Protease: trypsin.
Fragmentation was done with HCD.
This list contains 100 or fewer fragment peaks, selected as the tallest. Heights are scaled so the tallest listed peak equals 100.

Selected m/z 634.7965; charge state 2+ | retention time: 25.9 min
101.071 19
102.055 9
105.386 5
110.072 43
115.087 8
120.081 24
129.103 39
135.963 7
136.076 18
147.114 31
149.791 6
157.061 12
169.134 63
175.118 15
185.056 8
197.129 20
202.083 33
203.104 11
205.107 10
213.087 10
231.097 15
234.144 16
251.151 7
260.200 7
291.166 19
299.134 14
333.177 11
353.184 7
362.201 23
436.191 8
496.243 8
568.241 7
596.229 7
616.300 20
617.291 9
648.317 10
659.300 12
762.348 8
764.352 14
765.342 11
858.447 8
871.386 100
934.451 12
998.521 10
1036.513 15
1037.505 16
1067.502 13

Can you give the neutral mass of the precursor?
In daltons, 1267.578, from (m/z − 1.00728) × 2.

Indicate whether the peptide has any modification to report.
No.

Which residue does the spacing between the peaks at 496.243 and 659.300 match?
Subtraction gives 163.057, which matches the residue mass of tyrosine (Y) (163.063).

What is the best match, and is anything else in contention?
SNPVPDYYGEK (confident, 99%)

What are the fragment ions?
102.055 immonium E | 129.103 y1-H2O | 136.076 immonium Y | 147.114 y1 | 185.056 b2-NH3 | 202.083 b2 | 299.134 b3 | 333.177 y3 | 436.191 y7 2+ | 496.243 y4 | 659.300 y5 | 871.386 y7 | 1067.502 y9

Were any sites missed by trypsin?
The peptide contains none.

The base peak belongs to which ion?
That peak, m/z 871.386, is y7: the last 7 residues (PDYYGEK), charge 1+.

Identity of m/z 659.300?
The ion at m/z 659.300 is y5, corresponding to the last 5 residues (YYGEK), charge 1+.